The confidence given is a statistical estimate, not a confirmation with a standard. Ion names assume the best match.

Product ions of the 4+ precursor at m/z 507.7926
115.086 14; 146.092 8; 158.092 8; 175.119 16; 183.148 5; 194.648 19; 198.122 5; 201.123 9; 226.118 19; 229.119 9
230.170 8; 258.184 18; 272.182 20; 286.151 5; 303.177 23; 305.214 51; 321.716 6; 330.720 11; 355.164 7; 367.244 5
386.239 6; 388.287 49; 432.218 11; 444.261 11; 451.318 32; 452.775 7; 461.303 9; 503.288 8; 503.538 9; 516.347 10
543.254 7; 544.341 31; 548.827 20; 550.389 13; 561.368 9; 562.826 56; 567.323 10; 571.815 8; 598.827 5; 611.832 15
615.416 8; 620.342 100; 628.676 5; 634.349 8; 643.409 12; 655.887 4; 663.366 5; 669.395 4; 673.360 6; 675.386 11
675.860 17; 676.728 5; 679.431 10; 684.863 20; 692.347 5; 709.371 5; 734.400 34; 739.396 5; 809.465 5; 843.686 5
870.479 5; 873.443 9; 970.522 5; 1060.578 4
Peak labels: 158.09 is y1-NH3 | 175.12 is y1 | 201.12 is int(VE-CO) | 229.12 is int(VE) | 272.18 is b2-H2O++ | 286.15 is y3-NH3 | 303.18 is y3 | 305.21 is whole tag | 321.72 is b3-H2O++ | 330.72 is b3++ | 367.24 is int(PLR) | 386.24 is b4-H2O++ | 432.22 is y4 | 503.29 is precursor-H2O++++ | 503.54 is precursor-NH3++++ | 543.25 is y5-NH3 | 544.34 is b2-NH3 | 561.37 is b2 | 567.32 is int(PLRAE) | 571.82 is y10++ | 611.83 is y11-NH3++ | 620.34 is y11++ | 643.41 is b3-NH3 | 669.40 is b9-H2O++ | 673.36 is y6 | 675.86 is y12-H2O++ | 684.86 is y12++ | 734.40 is y13++ | 873.44 is y8
Peptide call: QK[TMTpro]VEPLRAELQEGAR [secure, 99%]
Chemical formula: C81[13C]7H151N25[15N]2O27 | Explained intensity: 54% | Backbone bonds with an ion: 9 of 14 | Precursor neutral mass: 2027.141 Da | Residues the ladder does not order: Q1-K2, L6-R7, A8-E9, L10-Q11, G13-A14

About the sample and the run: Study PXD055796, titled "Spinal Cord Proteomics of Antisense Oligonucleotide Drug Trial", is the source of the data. Species: Homo sapiens. The sample: run type: fraction series; material: spinal cord tissue; extract: high-pH reversed-phase peptide fraction; fraction: 56. Enzymatic digestion was performed using trypsin. The mass spectrometer used was Orbitrap Astral, with HCD as the fragmentation method.